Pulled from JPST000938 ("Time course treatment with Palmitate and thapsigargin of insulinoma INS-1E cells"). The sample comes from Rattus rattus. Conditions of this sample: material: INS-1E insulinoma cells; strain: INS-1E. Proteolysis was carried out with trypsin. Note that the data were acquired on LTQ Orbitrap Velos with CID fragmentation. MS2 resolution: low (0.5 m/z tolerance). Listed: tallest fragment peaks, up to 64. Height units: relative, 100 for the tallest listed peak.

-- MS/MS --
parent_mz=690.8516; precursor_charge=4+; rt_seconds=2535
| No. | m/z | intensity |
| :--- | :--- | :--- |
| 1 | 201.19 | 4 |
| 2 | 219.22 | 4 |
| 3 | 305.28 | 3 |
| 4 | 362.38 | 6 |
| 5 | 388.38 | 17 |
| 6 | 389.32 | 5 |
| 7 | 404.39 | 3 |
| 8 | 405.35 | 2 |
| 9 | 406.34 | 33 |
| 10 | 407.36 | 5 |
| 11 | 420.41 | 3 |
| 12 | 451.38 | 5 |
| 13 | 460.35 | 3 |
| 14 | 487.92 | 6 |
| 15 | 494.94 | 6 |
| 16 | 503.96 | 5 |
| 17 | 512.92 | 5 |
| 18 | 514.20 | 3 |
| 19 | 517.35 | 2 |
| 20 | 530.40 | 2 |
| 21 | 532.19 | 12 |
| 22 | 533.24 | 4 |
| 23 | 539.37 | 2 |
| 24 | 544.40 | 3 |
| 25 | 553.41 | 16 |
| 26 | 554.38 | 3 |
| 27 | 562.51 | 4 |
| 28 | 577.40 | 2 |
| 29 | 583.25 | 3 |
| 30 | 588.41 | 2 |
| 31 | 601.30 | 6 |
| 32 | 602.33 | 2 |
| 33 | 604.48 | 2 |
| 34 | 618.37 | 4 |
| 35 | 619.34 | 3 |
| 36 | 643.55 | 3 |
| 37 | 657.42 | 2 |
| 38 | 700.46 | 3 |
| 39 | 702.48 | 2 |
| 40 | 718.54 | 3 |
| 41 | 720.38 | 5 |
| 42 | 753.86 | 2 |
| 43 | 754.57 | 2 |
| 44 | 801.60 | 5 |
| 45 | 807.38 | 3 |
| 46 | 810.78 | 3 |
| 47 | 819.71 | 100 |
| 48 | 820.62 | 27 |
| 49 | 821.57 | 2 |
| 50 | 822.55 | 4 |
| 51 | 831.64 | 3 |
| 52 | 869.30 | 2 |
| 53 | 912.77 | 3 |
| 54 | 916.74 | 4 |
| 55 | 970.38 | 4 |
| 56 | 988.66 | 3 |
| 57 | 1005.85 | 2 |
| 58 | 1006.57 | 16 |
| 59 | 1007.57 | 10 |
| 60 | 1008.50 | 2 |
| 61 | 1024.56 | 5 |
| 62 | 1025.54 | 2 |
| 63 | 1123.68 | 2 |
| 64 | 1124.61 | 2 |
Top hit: [iTRAQ8plex]-TPDGFDSVPLK[iTRAQ8plex]TSSGGPDM[Oxidation]DL
Estimated confidence: 90%
Formula: C105[13C]14H190N28[15N]2O42S; Mass error: -0.4 ppm; Intensity explained: 51%; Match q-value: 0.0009; Protein match: Endosome/lysosome-associated apoptosis and autophagy regulator 1 (Elapor1, B2RYC5); Residues: 731-751; Neutral mass: 2759.377 Da
Ions assigned:
m/z 406.34: b1
m/z 407.36: b1 13C
m/z 553.41: b8-H2O^2
m/z 618.37: b3
m/z 657.42: b4-H2O
m/z 720.38: y7
m/z 807.38: y8
m/z 819.71: y13^2
m/z 822.55: b5
m/z 912.77: y15^2
m/z 1006.57: b7-H2O
m/z 1007.57: b7-H2O 13C
m/z 1024.56: b7
m/z 1025.54: b7 13C
m/z 1123.68: b8
m/z 1124.61: b8 13C